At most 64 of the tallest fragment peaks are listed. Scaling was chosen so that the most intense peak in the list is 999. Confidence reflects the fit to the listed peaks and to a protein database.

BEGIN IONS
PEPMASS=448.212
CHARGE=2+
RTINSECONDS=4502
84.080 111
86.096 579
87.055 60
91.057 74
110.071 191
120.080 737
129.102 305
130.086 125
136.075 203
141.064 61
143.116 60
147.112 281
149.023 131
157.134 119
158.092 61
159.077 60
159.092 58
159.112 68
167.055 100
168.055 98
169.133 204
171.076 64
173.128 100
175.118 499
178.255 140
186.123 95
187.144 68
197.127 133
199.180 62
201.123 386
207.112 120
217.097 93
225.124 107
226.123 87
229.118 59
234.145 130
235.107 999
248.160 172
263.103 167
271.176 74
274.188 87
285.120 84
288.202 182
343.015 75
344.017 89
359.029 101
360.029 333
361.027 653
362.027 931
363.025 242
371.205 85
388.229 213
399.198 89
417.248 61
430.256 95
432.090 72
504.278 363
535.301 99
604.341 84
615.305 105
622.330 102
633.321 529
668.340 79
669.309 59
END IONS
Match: DFESELR
Confidence in the match: 98%
Explained intensity: 36% | Neutral mass: 894.409 Da | Order taken from the database: D1-F2
Identified fragments: {"imm. L/I": 86.096, "imm. F": 120.080, "y(1)-NH3": 158.092, "y(1)": 175.118, "a(2)": 235.107, "b(2)": 263.103, "y(2)-NH3": 271.176, "y(2)": 288.202, "y(3)": 417.248, "y(4)": 504.278, "y(5)-H2O": 615.305, "y(5)": 633.321}

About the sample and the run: Recorded for this sample: organism: Saccharomyces cerevisiae. The proteins had been digested by trypsin. Method used for fragmentation: HCD.